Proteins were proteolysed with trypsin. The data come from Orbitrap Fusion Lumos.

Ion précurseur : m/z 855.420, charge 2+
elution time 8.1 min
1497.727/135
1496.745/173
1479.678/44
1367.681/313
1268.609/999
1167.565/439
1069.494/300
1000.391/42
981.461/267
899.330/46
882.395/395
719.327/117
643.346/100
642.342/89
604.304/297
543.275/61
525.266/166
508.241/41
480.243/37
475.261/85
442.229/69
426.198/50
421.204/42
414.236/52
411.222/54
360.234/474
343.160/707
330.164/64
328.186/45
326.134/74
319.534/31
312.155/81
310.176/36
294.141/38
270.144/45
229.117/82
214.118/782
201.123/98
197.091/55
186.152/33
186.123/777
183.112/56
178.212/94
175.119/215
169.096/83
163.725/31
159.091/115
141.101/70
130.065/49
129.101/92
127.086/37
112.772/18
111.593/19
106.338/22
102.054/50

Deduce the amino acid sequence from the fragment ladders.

The precursor at m/z 855.420 with charge 2+ has a neutral mass of 1708.825 Da.

y series (read from the C-terminus; start 19.018, water plus a proton):
y1 175.119: +156.101 = R
y3 360.234: +185.115 = a mass that would fit G + K
y4 475.261: +115.027 = D
y5 604.304: +129.043 = E
y6 719.327: +115.023 = D
y7 882.395: +163.068 = Y
y8 981.461: +99.066 = V
y10 1167.565: +186.104 = a mass that would fit S + V
y11 1268.609: +101.044 = T
y12 1367.681: +99.072 = V
MH+ minus the last y ion: 342.15 = a gap (residues unknown)

b ladder, read from the N-terminal end, beginning with a proton (1.007):
b2 214.118: +213.111 = a mass that would fit G + R, or N + V
b3 343.160: +129.042 = E
b4 442.229: +99.069 = V
b5 543.275: +101.046 = T
b6 642.342: +99.067 = V

Joining the ladders at b 642.342 and y 981.461: 87.04 = S

From these steps alone: [213.111 Da]EVTVSVYDED[185.115 Da]R.

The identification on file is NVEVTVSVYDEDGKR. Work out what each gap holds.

- NV: calculated 213.111, observed 213.111
- GK: calculated 185.116, observed 185.115
The peptide's calculated mass is 1708.827 Da.

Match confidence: 0.99
Ion assignments:
- y1, 175.119
- y3, 360.234
- y4, 475.261
- y5, 604.304
- y6, 719.327
- y7, 882.395
- y8, 981.461
- y10, 1167.565
- y11, 1268.609
- y12, 1367.681
- b2, 214.118
- b3, 343.160
- b4, 442.229
- b5, 543.275
- b6, 642.342
- y13-NH3, 1479.678
- b2-NH3, 197.091
- b3-NH3, 326.134
- b5-H2O, 525.266
- a2, 186.123
- a4, 414.236
- int VT-H2O, 183.112
- int VT, 201.123
- int VE, 229.117
- int VEV-H2O, 310.176
- int EVT-H2O, 312.155
- int VEV, 328.186
- int EVT, 330.164
- Imm-E, 102.054